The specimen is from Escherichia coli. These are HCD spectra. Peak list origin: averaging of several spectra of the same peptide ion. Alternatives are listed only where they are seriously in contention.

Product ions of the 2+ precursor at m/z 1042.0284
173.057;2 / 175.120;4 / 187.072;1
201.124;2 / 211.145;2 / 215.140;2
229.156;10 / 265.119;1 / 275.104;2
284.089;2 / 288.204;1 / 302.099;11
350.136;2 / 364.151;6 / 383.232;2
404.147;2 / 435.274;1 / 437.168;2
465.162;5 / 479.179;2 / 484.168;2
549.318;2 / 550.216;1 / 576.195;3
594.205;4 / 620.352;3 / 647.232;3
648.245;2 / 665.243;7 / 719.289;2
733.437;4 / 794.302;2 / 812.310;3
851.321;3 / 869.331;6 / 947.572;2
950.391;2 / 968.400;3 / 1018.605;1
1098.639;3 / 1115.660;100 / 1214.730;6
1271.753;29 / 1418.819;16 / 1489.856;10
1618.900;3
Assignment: N[Deamidated]GEYEAFGVPATILANFLR
Match confidence: 99%
Runners-up: n/a
Modified residues: deamidation on N1
Formula: C96H143N23O29
Calculated mass: 2082.0422 Da
Intensity explained: 92%
Source protein: Inducible ornithine decarboxylase (speF, P24169)
Residues: 507-525
Residues the ladder does not order: N1-G2, T12-I13
Peak identities: 173.057 -> b2+, 175.120 -> y1+, 187.072 -> internal-GE, 215.140 -> internal-TI, 284.089 -> b3-H2O+, 288.204 -> y2+, 302.099 -> b3+, 350.136 -> internal-GEY, 364.151 -> internal-YEA, 383.232 -> internal-PATI, 435.274 -> y3+, 437.168 -> a4+, 465.162 -> b4+, 479.179 -> internal-GEYE, 549.318 -> y4+, 576.195 -> b5-H2O+, 594.205 -> b5+, 620.352 -> y5+, 647.232 -> b6-H2O+, 648.245 -> b6-H2O+ isotope, 665.243 -> b6+, 733.437 -> y6+, 794.302 -> b7-H2O+, 812.310 -> b7+, 851.321 -> b8-H2O+, 869.331 -> b8+, 947.572 -> y8+, 950.391 -> b9-H2O+, 968.400 -> b9+, 1018.605 -> y9+, 1098.639 -> y10-NH3+, 1115.660 -> y10+, 1214.730 -> y11+, 1271.753 -> y12+, 1418.819 -> y13+, 1489.856 -> y14+, 1618.900 -> y15+